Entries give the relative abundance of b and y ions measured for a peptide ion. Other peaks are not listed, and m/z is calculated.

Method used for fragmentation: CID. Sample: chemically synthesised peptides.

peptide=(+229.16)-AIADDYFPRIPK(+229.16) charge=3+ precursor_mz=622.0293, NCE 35
- (237.168,1) [y2++]
- (301.207,2) [b1]
- (376.276,2) [y1]
- (414.291,2) [b2]
- (420.287,4) [y5++]
- (473.328,8) [y2]
- (485.328,2) [b3]
- (493.821,2) [y6++]
- (575.353,100) [y7++]
- (586.413,2) [y3]
- (600.355,15) [b4]
- (632.866,21) [y8++]
- (639.838,3) [b9++]
- (690.380,1) [y9++]
- (715.382,37) [b5]
- (725.898,4) [y10++]
- (782.440,5) [y11++]
- (878.446,3) [b6]
- (1025.514,2) [b7]

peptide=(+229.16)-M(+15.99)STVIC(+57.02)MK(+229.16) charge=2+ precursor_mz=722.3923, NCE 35
- (376.276,46) [y1]
- (377.206,33) [b1]
- (464.238,8) [b2]
- (507.316,33) [y2]
- (534.293,12) [y7++]
- (565.285,17) [b3]
- (664.354,62) [b4]
- (667.347,100) [y3]
- (777.438,42) [b5]
- (780.431,92) [y4]
- (879.499,58) [y5]
- (937.468,17) [b6]
- (980.547,33) [y6]
- (1067.579,67) [y7]
- (1068.509,46) [b7]

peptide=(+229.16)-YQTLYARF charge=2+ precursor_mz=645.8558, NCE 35
- (278.648,1) [y4++]
- (322.187,3) [y2]
- (393.234,39) [b1]
- (449.743,6) [y7++]
- (521.292,28) [b2]
- (556.288,14) [y4]
- (563.316,81) [b7++]
- (622.340,32) [b3]
- (669.372,11) [y5]
- (735.424,88) [b4]
- (770.420,26) [y6]
- (898.478,100) [y7]
- (969.524,42) [b6]

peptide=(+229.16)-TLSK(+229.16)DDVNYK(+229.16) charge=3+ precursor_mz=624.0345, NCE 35
- (331.218,4) [b1]
- (376.276,6) [y1]
- (444.302,5) [b2]
- (444.800,2) [b4++]
- (502.313,25) [b5++]
- (539.339,10) [y2]
- (559.827,100) [b6++]
- (609.361,10) [b7++]
- (653.382,5) [y3]
- (670.385,1) [y7++]
- (713.901,7) [y8++]
- (747.914,4) [b9++]
- (752.450,30) [y4]
- (770.443,10) [y9++]
- (867.477,12) [y5]
- (982.504,2) [y6]

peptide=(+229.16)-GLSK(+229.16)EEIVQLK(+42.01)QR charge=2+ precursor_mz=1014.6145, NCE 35
- (287.192,2) [b1]
- (303.178,1) [y2]
- (400.276,14) [b2]
- (463.793,1) [y7++]
- (473.283,16) [y3]
- (487.308,8) [b3]
- (551.829,14) [b6++]
- (586.367,12) [y4]
- (592.835,2) [y9++]
- (608.371,13) [b7++]
- (657.905,11) [b8++]
- (714.426,36) [y5]
- (721.935,62) [b9++]
- (771.464,15) [y10++]
- (778.477,8) [b10++]
- (813.494,26) [y6]
- (814.980,35) [y11++]
- (844.566,26) [b4]
- (863.529,34) [b11++]
- (926.578,35) [y7]
- (927.559,100) [b12++]
- (973.608,39) [b5]
- (1055.621,30) [y8]
- (1102.651,38) [b6]
- (1184.663,17) [y9]
- (1215.735,23) [b7]
- (1314.803,23) [b8]
- (1442.862,13) [b9]
- (1541.921,6) [y10]
- (1555.946,9) [b10]
- (1628.953,6) [y11]
- (1726.052,2) [b11]
- (1742.037,2) [y12]
- (1854.110,12) [b12]

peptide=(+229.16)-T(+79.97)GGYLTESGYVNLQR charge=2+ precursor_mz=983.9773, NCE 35
- (411.184,5) [b1]
- (416.262,1) [y3]
- (525.227,1) [b3]
- (530.305,4) [y4]
- (629.373,2) [y5]
- (688.290,3) [b4]
- (721.867,1) [y12++]
- (792.436,2) [y6]
- (801.375,4) [b5]
- (849.458,5) [y7]
- (902.422,2) [b6]
- (936.490,100) [y8]
- (1031.465,3) [b7]
- (1065.532,5) [y9]
- (1118.497,1) [b8]
- (1166.580,7) [y10]
- (1279.664,5) [y11]
- (1338.582,1) [b10]
- (1437.650,2) [b11]
- (1442.727,2) [y12]
- (1499.749,1) [y13]
- (1556.770,11) [y14]

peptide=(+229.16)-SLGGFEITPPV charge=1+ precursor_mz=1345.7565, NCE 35
- (544.329,2) [b4]
- (691.398,5) [b5]
- (820.440,21) [b6]
- (933.524,30) [b7]
- (1034.572,100) [b8]
- (1131.625,2) [b9]
- (1228.677,1) [b10]

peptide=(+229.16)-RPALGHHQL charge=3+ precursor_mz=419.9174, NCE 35
- (242.166,23) [b2++]
- (260.160,8) [y2]
- (334.226,28) [b4++]
- (362.737,5) [b5++]
- (386.271,5) [b1]
- (397.219,18) [y3]
- (431.266,46) [b6++]
- (499.796,100) [b7++]
- (563.825,8) [b8++]
- (861.526,3) [b6]

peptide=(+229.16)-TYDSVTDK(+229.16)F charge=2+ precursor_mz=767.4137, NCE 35
- (331.218,7) [b1]
- (494.281,6) [b2]
- (523.344,98) [y2]
- (602.308,2) [y8++]
- (609.308,100) [b3]
- (638.371,7) [y3]
- (684.874,27) [b8++]
- (696.340,12) [b4]
- (739.419,16) [y4]
- (795.409,10) [b5]
- (838.487,6) [y5]
- (896.456,6) [b6]
- (925.519,93) [y6]
- (1011.483,97) [b7]
- (1040.546,12) [y7]
- (1203.609,16) [y8]

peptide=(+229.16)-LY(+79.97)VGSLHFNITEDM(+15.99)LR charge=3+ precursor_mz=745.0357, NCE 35
- (275.636,1) [y4++]
- (288.203,1) [y2]
- (343.254,8) [b1]
- (390.681,1) [y6++]
- (435.238,16) [y3]
- (447.223,3) [y7++]
- (504.245,2) [y8++]
- (540.278,62) [b7++]
- (550.265,19) [y4]
- (577.779,4) [y9++]
- (586.284,7) [b2]
- (613.812,50) [b8++]
- (646.309,53) [y10++]
- (670.834,70) [b9++]
- (679.308,18) [y5]
- (685.352,15) [b3]
- (702.851,20) [y11++]
- (727.376,100) [b10++]
- (774.877,3) [y13++]
- (777.900,4) [b11++]
- (780.356,54) [y6]
- (824.412,6) [y14++]
- (829.406,14) [b5]
- (842.421,13) [b12++]
- (893.440,27) [y7]
- (899.934,44) [b13++]
- (942.490,24) [b6]
- (945.926,8) [y15++]
- (973.452,10) [b14++]
- (1007.483,56) [y8]
- (1029.994,9) [b15++]
- (1079.549,6) [b7]
- (1154.551,47) [y9]
- (1226.617,1) [b8]
- (1291.610,2) [y10]